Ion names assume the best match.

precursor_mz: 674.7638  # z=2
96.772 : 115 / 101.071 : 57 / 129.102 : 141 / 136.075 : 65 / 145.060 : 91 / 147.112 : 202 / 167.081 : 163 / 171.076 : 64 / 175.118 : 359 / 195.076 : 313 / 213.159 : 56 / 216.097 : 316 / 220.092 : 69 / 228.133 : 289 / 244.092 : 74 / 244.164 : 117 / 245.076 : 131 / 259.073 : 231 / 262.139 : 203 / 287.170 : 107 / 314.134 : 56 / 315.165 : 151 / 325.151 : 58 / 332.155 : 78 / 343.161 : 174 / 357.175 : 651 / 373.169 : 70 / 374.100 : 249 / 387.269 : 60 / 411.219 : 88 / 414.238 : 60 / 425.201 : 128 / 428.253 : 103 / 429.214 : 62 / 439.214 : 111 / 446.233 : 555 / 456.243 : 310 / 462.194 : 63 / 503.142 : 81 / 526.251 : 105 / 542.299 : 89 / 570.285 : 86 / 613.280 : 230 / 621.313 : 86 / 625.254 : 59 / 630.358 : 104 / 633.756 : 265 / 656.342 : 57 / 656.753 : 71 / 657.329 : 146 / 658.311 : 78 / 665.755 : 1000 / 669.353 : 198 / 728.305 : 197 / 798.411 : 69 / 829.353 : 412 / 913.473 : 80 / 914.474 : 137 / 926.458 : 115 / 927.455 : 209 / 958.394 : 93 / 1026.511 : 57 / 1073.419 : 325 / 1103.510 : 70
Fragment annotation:
y1 147.11
y2 262.14
y3 425.20
y4 526.25
y5 613.28
y6 728.31
y7 829.35
y8 958.39
y9 1073.42
y1-H2O 129.10
b2-NH3 259.07
b3-NH3 374.10
b4-NH3 503.14
a1 101.07
p-H2O^2 665.76
immonium Y 136.08
Proposed sequence: QM[+15.9949]DETDSTYDK 99%
Formula: C53H81N13O26S; Monoisotopic mass: 1347.5136 Da; Intensity explained: 35%

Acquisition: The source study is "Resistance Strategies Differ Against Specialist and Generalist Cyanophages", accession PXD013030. Sample conditions: organism: Synechococcus; treatment: cyanophage infection. The proteins had been digested by trypsin. Note that the data were acquired on Q Exactive with HCD fragmentation.